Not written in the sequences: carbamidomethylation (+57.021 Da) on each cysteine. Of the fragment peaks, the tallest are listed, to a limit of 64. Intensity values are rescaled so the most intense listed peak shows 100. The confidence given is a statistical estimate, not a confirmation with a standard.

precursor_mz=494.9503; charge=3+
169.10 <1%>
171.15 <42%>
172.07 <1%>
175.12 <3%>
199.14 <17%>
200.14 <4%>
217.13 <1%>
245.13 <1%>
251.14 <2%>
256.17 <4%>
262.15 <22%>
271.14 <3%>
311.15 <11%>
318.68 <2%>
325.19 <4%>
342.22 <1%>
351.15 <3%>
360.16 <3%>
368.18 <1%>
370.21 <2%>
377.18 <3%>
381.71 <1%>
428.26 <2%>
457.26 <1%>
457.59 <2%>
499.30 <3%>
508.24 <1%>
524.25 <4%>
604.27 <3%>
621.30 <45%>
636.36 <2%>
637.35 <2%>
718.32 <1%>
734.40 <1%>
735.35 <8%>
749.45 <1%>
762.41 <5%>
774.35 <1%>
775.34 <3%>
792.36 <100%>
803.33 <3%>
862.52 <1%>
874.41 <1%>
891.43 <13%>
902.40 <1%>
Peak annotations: 175.12 y_1, 318.68 y_6++, 428.26 y_4, 457.26 y_12+++, 499.30 y_5, 508.24 b_4, 636.36 y_6, 734.40 b_6, 749.45 y_7, 862.52 y_8
Candidate sequences:
#1 LPCHLIIHAVGPR [0.90]
Mods: only the fixed ones; Chemical formula: C67H111N21O15S; Matched intensity: 5%; Bond coverage: 8 of 12; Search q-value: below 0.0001
Probable co-eluting peptide: VVGNPFDSR [z=2] - 199.14 b_2, 256.17 b_3, 262.15 y_2, 370.21 b_4, 377.18 y_3, 524.25 y_4, 621.30 y_5, 792.36 y_7, 891.43 y_8

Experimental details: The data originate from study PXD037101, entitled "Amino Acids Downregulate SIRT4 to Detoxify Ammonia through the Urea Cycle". Sample origin: Mus musculus. The sample: material: liver; extract: carbamyl-lysine peptide immunoenrichment. Proteolysis: trypsin. Acquisition: HCD on Orbitrap Fusion Lumos.